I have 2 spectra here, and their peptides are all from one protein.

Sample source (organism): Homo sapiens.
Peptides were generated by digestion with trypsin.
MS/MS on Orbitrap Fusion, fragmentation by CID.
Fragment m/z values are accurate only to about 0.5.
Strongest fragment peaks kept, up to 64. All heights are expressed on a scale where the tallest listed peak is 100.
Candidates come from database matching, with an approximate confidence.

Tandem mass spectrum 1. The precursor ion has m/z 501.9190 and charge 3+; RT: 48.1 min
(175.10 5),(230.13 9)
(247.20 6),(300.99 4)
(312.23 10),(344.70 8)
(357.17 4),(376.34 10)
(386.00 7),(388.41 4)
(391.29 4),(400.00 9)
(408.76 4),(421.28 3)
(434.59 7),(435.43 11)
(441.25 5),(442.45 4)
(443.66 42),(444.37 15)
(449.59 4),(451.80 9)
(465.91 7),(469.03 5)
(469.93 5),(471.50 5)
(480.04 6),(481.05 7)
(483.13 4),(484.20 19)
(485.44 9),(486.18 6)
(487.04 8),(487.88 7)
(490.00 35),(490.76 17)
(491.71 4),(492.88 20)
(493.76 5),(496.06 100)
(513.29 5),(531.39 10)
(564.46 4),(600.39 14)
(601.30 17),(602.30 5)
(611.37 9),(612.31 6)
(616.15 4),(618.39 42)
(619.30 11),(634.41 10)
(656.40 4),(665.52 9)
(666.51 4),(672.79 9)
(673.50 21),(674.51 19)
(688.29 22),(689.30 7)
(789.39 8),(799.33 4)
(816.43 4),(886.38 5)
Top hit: (+229.16)-TISSPTSC(+57.02)EHR (very strong)
Ion assignments:
175.10  y1
230.13  y5+++
312.23  y2
344.70  y5++
400.00  b6-H2O++
408.76  b6++
441.25  y3
443.66  y7++
444.37  b2
496.06  p-H2O+++
531.39  b3
600.39  b4-H2O
601.30  y4
602.30  y4 M+1
618.39  b4
619.30  b4 M+1
665.52  b10++
688.29  y5
689.30  y5 M+1
789.39  y6
816.43  b6
886.38  y7

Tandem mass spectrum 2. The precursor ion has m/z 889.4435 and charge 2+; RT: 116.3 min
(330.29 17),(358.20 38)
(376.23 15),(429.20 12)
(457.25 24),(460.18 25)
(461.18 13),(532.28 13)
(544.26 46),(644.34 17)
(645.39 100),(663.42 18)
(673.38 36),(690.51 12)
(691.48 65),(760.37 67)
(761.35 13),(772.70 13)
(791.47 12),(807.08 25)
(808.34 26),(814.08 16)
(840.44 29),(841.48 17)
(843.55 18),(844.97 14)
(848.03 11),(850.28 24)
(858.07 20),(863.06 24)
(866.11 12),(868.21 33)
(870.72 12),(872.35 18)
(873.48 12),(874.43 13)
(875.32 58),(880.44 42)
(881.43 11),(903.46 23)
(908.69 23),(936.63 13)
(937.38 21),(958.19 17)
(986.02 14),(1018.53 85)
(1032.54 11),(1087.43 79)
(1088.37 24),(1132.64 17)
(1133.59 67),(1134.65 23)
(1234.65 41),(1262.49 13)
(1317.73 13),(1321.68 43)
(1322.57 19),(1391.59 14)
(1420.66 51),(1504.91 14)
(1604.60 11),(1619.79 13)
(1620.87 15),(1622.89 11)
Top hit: (+229.16)-QVSFPDDDEEIVR (very strong)
Ion assignments:
330.29  a1
358.20  b1
429.20  a2 or y7-H2O++
457.25  b2
544.26  b3
645.39  y5
663.42  a4
673.38  b4-H2O
691.48  b4
760.37  y6
761.35  y6 M+1
875.32  y7
880.44  p-H2O++
903.46  b6
1018.53  b7
1087.43  y9
1088.37  y9 M+1
1133.59  b8
1134.65  b8 M+1
1234.65  y10
1262.49  b9
1321.68  y11
1322.57  y11 M+1
1391.59  b10
1420.66  y12

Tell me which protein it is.
Sprouty-related, EVH1 domain-containing protein 2 (SPRED2, Q7Z698).

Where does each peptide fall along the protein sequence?
TISSPTSCEHR (165-175), QVSFPDDDEEIVR (204-216).

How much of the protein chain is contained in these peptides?
They cover 24 of 418 residues (6%).